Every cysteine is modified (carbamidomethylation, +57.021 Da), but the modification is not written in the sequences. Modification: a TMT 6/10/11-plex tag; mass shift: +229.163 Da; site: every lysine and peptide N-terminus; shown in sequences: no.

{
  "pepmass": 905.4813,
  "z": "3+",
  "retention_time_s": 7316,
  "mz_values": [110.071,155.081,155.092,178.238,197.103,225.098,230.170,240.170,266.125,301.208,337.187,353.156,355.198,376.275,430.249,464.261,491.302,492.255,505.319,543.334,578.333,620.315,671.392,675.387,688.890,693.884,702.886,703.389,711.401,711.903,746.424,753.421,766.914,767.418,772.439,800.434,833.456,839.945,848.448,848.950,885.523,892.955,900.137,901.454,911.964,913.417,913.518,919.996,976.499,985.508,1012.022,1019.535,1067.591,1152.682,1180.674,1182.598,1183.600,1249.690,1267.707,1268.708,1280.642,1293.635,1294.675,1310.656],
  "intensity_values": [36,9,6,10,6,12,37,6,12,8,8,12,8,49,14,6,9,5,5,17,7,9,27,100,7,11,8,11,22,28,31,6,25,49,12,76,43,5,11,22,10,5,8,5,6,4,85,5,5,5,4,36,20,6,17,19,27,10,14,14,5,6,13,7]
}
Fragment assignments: 376.275: y1, 491.302: y2, 578.333: y3, 675.387: y4, 746.424: y5, 833.456: y6, 1019.535: y7, 1182.598: y8, 1310.656: y9, 901.454: y14++, 301.208: b1, 430.249: b2, 543.334: b3, 671.392: b4, 800.434: b5, 913.518: b6, 1067.591: b8, 1180.674: b9, 1267.707: b10, 702.886: b11++, 766.914: b12++, 848.448: b13++, 1293.635: y9-NH3, 1249.690: b10-H2O, 693.884: b11-H2O++, 976.499: b15-NH3++, 772.439: a5, 885.523: a6, 1152.682: a9, 155.081: internal PG, 197.103: internal SH-CO, 225.098: internal SH, 266.125: internal HQ, 353.156: internal SHQ, 355.198: internal PGLS, 492.255: internal PGLSH, 620.315: internal PGLSHQ, 110.071: imm. H, 230.170: whole tag, 703.389: b11++ isotope, 1183.600: y8 isotope, 1268.708: b10 isotope
Rank 1: AELQELPGLSHQYWSAPSDK
Match confidence: 99%
Modified residues: only the fixed ones
Elemental formula: C117[13C]8H190N28[15N]2O37
Theoretical neutral mass: 2713.4117 Da
Precursor error: +3.8 ppm
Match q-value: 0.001
Protein: DNA-(apurinic or apyrimidinic site) endonuclease (APEX1, A0ABI7XEN7)
Measured neutral mass: 2713.422 Da
Stretches of unproven order: P7-G8

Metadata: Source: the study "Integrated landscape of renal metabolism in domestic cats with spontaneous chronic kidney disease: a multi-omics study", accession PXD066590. In terms of species, the sample is from Felis catus. Conditions of this sample: material: kidney medulla. The proteins had been digested by trypsin. Which instrument? Orbitrap Fusion Lumos.